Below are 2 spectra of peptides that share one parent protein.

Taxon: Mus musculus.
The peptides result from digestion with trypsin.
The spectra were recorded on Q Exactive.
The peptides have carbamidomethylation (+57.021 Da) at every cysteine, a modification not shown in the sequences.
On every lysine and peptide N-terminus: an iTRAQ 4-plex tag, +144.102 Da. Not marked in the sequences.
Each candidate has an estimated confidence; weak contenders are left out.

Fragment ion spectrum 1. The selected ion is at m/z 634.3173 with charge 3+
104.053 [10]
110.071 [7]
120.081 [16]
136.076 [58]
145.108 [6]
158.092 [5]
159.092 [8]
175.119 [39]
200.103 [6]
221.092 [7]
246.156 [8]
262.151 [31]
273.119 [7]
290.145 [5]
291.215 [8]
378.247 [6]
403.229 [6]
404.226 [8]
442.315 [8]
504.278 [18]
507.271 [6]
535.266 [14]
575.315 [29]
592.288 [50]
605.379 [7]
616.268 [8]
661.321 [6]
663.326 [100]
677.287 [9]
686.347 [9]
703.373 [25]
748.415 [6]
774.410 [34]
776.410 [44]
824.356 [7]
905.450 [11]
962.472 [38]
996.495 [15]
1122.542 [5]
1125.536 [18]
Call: TTGMGAIYGMAQATIDR
Certainty: very strong
Other contenders: n/a
Fragment matches: [(175.119, "y1"), (290.145, "y2"), (403.229, "y3"), (504.278, "y4"), (575.315, "y5"), (703.373, "y6"), (774.410, "y7"), (905.450, "y8"), (962.472, "y9"), (1125.536, "y10"), (246.156, "b1"), (404.226, "b3"), (535.266, "b4"), (592.288, "b5"), (663.326, "b6"), (776.410, "b7"), (996.495, "b9"), (158.092, "y1-17"), (273.119, "y2-17"), (686.347, "y6-17"), (507.271, "a4"), (748.415, "a7"), (200.103, "internal AQ"), (221.092, "internal YG"), (104.053, "imm. M"), (136.076, "imm. Y"), (145.108, "cleaved tag")]

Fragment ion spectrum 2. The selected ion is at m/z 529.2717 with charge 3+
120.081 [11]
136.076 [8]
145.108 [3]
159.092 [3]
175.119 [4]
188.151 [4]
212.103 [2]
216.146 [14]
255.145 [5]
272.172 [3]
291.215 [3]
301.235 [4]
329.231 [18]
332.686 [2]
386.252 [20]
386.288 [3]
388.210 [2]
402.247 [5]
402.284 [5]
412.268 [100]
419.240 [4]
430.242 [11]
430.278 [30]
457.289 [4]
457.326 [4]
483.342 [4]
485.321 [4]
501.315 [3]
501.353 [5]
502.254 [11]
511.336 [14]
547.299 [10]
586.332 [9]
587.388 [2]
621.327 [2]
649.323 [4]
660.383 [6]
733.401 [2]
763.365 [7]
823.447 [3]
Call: GWNFNYLQFPR
Certainty: very strong
Other contenders: n/a
Fragment matches: [(175.119, "y1"), (272.172, "y2"), (419.240, "y3"), (547.299, "y4"), (660.383, "y5"), (823.447, "y6"), (388.210, "b2"), (502.254, "b3"), (649.323, "b4"), (763.365, "b5"), (255.145, "y2-17"), (621.327, "a4"), (120.081, "imm. F"), (136.076, "imm. Y"), (159.092, "imm. W"), (145.108, "cleaved tag")]

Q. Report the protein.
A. Sphingosine-1-phosphate lyase 1 (Sgpl1, Q8R0X7).

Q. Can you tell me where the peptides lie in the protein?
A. GWNFNYLQFPR (471-481), TTGMGAIYGMAQATIDR (519-535).

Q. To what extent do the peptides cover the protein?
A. 28 of the 568 residues, or 5%.